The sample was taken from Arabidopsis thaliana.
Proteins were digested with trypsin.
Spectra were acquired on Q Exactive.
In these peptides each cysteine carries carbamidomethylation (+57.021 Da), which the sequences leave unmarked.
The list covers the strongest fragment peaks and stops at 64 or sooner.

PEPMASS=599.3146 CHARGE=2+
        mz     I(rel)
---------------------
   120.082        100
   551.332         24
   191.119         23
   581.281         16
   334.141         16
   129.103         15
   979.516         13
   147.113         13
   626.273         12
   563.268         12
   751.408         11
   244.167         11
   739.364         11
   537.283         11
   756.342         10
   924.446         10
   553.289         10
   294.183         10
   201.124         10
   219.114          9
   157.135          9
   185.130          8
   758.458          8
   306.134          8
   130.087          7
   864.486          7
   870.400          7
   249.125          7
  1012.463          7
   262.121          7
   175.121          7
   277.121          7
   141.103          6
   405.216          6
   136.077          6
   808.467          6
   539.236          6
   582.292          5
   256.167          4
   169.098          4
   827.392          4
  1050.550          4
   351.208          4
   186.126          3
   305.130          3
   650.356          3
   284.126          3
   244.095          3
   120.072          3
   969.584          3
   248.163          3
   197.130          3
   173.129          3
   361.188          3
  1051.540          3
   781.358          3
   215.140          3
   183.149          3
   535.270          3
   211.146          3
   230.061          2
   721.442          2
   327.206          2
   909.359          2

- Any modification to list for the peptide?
  No reportable modification.

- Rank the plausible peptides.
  {"FADLTINEFK": "99%"}

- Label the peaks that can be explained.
  - 147.11: y1 +K
- 294.18: y2 +F
- 650.36: y5 +INE
- 751.41: y6 +T
- 864.49: y7 +L
- 979.52: y8 +D
- 1050.55: y9 +A
- 219.11: b2 +FA
- 334.14: b3 +D
- 129.10: y1-18
- 130.09: y1-17
- 405.22: y3-18
- 191.12: a2
- 197.13: internal LT-18
- 215.14: internal LT
- 244.10: internal NE
- 249.13: internal EF-28
- 277.12: internal EF
- 120.08: immonium F